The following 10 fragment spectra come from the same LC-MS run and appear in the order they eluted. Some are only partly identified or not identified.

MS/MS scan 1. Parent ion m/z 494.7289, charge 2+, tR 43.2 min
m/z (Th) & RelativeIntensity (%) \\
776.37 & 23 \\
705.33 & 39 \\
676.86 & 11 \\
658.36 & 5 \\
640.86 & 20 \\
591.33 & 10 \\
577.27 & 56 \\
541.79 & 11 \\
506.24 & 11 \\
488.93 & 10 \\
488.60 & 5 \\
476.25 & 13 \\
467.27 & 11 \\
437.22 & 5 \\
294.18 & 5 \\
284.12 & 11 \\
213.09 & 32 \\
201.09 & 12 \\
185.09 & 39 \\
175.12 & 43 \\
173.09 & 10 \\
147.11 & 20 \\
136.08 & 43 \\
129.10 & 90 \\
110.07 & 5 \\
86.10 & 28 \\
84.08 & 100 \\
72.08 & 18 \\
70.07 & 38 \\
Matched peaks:
175.12 y1 +R
506.24 y4 +EAM
577.27 y5 +A
705.33 y6 +Q
776.37 y7 +A
437.22 y8++ +P
213.09 b2 +DP
284.12 b3 +A
185.09 a2
173.09 int(AE-CO)
201.09 int(AE)
70.07 imm P
Putative IDs:
1. DPAQAEAMR, 99%

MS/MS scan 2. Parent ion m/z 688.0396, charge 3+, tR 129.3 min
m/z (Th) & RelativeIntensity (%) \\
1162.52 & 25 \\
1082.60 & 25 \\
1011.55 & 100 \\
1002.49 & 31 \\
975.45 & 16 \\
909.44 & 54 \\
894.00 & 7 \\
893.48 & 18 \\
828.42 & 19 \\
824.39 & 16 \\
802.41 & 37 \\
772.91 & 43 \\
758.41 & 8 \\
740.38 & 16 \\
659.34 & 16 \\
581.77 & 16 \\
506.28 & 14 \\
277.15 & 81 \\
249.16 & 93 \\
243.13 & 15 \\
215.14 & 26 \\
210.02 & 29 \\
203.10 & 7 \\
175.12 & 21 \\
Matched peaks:
175.12 y1 +R
659.34 y5
758.41 y6 +V
1011.55 y9 +PGV
506.28 y9++
1082.60 y10 +A
772.91 y15++
893.48 y17++ +LQ
277.15 b2 +LY
828.42 y16-NH3++
249.16 a2
Putative IDs:
1. LYLQGGYGKAPGVVNEQLR, 90%

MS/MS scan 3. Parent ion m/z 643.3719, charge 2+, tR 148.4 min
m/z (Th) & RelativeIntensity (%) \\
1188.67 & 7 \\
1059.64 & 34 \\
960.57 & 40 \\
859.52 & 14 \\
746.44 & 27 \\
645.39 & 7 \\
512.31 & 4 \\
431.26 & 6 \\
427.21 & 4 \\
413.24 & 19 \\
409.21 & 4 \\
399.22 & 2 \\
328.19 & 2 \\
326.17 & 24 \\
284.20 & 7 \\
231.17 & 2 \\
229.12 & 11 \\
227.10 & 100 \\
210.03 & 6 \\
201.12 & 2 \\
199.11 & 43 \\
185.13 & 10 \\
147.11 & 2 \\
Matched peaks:
147.11 y1 +K
431.26 y4 +NGL
645.39 y6 +TL
746.44 y7 +T
859.52 y8 +L
960.57 y9 +T
1059.64 y10 +V
1188.67 y11 +E
227.10 b2 +PE
326.17 b3 +V
427.21 b4 +T
409.21 b4-H2O
199.11 a2
399.22 a4
201.12 int(VT)
229.12 int(EV)
Putative IDs:
1. PEVTLTTLNGLK, 99%

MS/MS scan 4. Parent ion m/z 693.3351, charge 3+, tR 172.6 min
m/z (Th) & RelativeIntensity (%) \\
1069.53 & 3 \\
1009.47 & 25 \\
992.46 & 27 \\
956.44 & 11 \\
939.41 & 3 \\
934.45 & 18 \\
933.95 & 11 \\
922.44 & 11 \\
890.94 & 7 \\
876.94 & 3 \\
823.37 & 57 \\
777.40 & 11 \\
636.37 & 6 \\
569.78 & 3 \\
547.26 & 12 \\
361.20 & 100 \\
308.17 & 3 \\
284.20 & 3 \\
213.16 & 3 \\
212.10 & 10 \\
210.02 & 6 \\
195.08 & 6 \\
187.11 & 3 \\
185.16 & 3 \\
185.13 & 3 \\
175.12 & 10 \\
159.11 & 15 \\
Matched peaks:
175.12 y1 +R
361.20 y2 +W
547.26 y4 +AD
823.37 y6 +EF
922.44 y7 +V
1009.47 y8 +S
933.95 y16++
212.10 b2 +NP
956.44 b9
1069.53 b10 +I
195.08 b2-NH3
939.41 b9-NH3
569.78 b11-H2O++
159.11 int(SV-CO)
187.11 int(SV)
934.45 y16++ isotope
Putative IDs:
1. NPSIDRTDGISVEFADWR, 90%

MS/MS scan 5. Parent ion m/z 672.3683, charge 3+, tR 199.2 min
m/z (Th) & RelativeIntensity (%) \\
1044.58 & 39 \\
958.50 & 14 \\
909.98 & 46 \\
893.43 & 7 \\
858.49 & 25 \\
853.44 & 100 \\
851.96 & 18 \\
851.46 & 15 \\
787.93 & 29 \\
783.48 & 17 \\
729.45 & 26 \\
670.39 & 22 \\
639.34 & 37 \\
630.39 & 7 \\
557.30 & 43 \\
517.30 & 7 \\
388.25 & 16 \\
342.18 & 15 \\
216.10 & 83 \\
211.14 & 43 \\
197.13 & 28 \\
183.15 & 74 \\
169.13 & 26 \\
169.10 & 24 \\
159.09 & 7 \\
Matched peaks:
388.25 y4
517.30 y5 +E
630.39 y6 +I
729.45 y7 +V
858.49 y8 +E
1044.58 y9 +W
787.93 y14++
853.44 y15++ +M
909.98 y16++ +I
958.50 y17++ +P
639.34 y17+++
197.13 b2 +VP
169.13 a2
183.15 int(PI-CO)
211.14 int(PI)
342.18 int(PIM)
159.09 imm W
Putative IDs:
1. VPIMIDSSKWEVIEAGLK, 99%

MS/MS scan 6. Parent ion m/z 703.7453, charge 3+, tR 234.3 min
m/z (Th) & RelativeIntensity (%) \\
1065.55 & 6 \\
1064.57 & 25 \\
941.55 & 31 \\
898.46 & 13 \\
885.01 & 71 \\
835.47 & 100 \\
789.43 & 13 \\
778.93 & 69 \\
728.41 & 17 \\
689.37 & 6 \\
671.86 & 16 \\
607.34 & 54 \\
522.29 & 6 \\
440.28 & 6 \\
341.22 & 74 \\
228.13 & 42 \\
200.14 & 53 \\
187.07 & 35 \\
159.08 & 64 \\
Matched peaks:
522.29 y9++
607.34 y11++ +GI
671.86 y12++ +E
728.41 y13++ +L
778.93 y14++ +T
835.47 y15++ +I
885.01 y16++ +V
941.55 y17++ +L
228.13 b2 +NL
341.22 b3 +L
440.28 b4 +V
200.14 a2
159.08 int(EG-CO)
187.07 int(EG)
Putative IDs:
1. NLLVITLEGIPGAYLRPNR, 90%

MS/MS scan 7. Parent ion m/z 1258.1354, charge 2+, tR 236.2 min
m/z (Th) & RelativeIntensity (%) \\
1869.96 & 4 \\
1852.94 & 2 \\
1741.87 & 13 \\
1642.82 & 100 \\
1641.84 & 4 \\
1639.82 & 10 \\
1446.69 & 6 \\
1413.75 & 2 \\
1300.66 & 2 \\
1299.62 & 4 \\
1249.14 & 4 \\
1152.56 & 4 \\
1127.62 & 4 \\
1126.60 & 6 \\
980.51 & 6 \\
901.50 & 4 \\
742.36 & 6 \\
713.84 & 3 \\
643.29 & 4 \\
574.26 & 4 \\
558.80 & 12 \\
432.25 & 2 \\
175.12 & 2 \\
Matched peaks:
175.12 y1 +R
980.51 y9
1152.56 y11 +GD
1299.62 y12 +F
1446.69 y13 +F
1642.82 y15 +PV
1741.87 y16 +V
1869.96 y17 +Q
1852.94 y17-NH3
1249.14 p-H2O++
Putative IDs:
1. ISVSC(+57.02)VQVPVFFGDSFSVAVQSR, 90%

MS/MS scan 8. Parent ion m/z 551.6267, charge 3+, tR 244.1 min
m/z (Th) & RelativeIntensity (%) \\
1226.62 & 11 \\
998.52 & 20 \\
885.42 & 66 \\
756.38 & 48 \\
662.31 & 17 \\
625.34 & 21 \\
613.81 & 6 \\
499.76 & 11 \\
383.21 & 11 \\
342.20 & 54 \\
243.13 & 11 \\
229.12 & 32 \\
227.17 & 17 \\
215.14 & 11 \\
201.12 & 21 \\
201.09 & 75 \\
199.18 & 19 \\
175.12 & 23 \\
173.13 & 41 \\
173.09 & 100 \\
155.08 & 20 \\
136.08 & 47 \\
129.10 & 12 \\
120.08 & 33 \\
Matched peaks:
175.12 y1 +R
383.21 y3 +AH
625.34 y5 +EL
756.38 y6 +M
885.42 y7 +E
499.76 y8++ +L
1226.62 y10 +DL
613.81 y10++
201.09 b2 +AE
173.09 a2
199.18 int(LL-CO)
201.12 int(LD-CO)
215.14 int(EL-CO)
227.17 int(LL)
229.12 int(LD)
243.13 int(EL)
342.20 int(LLD)
Putative IDs:
1. AELLDLLEMELAHR, 70%
2. AELIDLLEMELAHR, 25%
Leucine and isoleucine cannot be told apart here.

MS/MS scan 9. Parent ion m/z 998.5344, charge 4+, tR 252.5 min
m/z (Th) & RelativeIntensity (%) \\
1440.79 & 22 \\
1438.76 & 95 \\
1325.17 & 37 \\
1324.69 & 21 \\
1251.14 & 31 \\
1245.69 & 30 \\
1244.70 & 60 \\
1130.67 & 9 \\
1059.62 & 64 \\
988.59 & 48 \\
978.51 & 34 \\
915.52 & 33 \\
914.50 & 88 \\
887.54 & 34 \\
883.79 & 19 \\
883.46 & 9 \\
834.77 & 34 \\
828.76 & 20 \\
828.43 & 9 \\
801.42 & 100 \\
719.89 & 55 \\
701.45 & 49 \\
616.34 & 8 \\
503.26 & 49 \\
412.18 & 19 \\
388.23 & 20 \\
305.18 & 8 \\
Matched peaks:
305.18 y3 +TGK
701.45 y7
887.54 y8 +W
988.59 y9 +T
1059.62 y10 +A
1130.67 y11 +A
1244.70 y12 +N
1251.14 b23++
1324.69 b24++ +F
883.46 b24+++
883.79 b24+++ isotope
Putative IDs:
1. DALIRDKISTGNWQPHLGNSPSLFVNAATWGLLLTGK, 90%

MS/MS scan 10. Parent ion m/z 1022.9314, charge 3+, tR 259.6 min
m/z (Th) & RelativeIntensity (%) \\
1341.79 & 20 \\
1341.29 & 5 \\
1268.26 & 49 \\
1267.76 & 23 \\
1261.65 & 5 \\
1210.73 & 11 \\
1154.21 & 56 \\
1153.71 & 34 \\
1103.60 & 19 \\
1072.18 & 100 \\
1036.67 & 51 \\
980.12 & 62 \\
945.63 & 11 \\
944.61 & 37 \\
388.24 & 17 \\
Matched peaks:
388.24 y3 +RRG
944.61 y18++
980.12 y19++ +A
1036.67 y20++ +L
1072.18 y21++ +A
1153.71 y22++ +Y
1210.73 y23++ +N
1267.76 y24++ +N
1341.29 y25++ +F
1154.21 y22++ isotope
1268.26 y24++ isotope
Putative IDs:
1. GLSQFNNYALAPVLLVVLVLIGVVADRRG, 90%

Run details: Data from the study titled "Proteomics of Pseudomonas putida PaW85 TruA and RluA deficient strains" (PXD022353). Source organism: Pseudomonas putida KT2440. Recorded for this sample: strain: PaW85 (KT2440 isogenic); material: whole cells; genotype: wild type; medium: M9 glucose + casamino acids; time: mid-log phase. The protease used was trypsin. The peptides were measured on LTQ Orbitrap XL.